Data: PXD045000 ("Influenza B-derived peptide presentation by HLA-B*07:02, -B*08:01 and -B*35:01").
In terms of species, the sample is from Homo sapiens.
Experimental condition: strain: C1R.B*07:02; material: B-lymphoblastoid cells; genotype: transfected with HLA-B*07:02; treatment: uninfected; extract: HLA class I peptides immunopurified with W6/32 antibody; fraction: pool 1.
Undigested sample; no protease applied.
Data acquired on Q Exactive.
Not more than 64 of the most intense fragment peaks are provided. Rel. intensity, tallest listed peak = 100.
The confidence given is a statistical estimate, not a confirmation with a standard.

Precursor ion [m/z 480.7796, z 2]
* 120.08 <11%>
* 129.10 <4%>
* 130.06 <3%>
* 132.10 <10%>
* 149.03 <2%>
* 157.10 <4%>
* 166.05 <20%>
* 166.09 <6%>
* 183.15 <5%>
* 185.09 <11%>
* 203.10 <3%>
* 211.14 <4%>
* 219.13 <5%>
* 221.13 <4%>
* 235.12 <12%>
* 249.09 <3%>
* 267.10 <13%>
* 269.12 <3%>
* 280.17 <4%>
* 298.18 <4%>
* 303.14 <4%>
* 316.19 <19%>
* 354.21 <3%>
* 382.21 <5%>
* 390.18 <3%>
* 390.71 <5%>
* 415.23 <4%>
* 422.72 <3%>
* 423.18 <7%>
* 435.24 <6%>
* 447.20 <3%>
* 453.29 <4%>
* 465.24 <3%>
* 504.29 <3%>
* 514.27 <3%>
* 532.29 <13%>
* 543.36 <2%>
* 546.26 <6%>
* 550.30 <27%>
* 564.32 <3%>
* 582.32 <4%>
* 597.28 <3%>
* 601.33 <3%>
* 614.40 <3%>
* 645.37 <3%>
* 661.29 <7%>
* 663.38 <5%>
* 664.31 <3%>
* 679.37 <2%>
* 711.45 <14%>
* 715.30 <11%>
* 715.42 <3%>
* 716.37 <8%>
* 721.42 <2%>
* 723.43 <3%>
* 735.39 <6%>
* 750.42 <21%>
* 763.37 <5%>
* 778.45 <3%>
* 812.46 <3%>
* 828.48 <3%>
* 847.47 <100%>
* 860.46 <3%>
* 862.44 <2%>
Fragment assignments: y1 = 132.10; y2 = 219.13; y3 = 316.19; y5 = 550.30; y6 = 663.38; y7 = 750.42; y8 = 847.47; b2 = 211.14; b3 = 298.18; b6 = 645.37; b8 2+ = 415.23; y4-H2O = 435.24; y5-H2O = 532.29; b3-H2O = 280.17; a2 = 183.15; int(PS-CO) = 157.10; int(PS) = 185.09; int(PH) = 235.12
Peptide call: IPSIPHPSL (confident, 99%)
Formula: C45H73N11O12 | Matched intensity: 54% | Backbone bonds with an ion: 7 of 8 | Measured neutral mass: 959.545 Da | Stretches of unproven order: P5-H6